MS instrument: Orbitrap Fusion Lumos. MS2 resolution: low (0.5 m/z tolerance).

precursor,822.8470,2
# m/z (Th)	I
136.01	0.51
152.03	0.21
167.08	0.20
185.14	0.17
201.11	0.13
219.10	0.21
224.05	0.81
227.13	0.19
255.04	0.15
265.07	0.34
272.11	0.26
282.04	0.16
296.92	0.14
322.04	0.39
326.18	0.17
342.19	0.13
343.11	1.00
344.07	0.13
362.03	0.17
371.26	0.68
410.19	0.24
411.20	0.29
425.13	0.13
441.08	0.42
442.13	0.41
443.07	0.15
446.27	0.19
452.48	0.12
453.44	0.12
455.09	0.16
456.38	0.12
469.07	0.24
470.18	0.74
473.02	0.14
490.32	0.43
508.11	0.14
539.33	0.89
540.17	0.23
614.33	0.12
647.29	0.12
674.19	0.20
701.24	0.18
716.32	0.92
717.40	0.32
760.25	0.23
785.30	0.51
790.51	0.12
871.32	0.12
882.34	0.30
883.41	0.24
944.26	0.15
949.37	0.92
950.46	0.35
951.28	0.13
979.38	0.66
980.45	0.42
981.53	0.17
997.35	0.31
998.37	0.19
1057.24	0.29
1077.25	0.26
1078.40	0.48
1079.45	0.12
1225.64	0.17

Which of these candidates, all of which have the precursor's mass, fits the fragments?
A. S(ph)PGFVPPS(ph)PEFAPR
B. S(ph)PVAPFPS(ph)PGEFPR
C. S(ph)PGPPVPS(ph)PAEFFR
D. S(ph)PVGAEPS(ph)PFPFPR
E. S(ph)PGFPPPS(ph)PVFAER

Answer: A
The number of matched b and y ions is 12 for A, 2 for B, 3 for C, 3 for D and 7 for E.

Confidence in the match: 99%
Annotated peaks:
- y2 +PR, 272.11
- y3 +A, 343.11
- y4 +F, 490.32
- y6 +PE, 716.32
- y9 +PPS(ph), 1077.25
- y9 2+, 539.33
- b2 +S(ph)P, 265.07
- b3 +G, 322.04
- b4 +F, 469.07
- y2-NH3, 255.04
- y3-NH3, 326.18
- y7-H3PO4, 785.30
- y8-H3PO4, 882.34
- y9-H3PO4, 979.38
- y10-H3PO4, 1078.40
- y11-H3PO4, 1225.64
- b2-H3PO4, 167.08
- b3-H3PO4, 224.05
- b4-H3PO4, 371.26
- b5-H3PO4, 470.18
- b6-H2O, 647.29
- b10-H3PO4, 1057.24
- y6 isotope, 717.40
- y10-H3PO4 isotope, 1079.45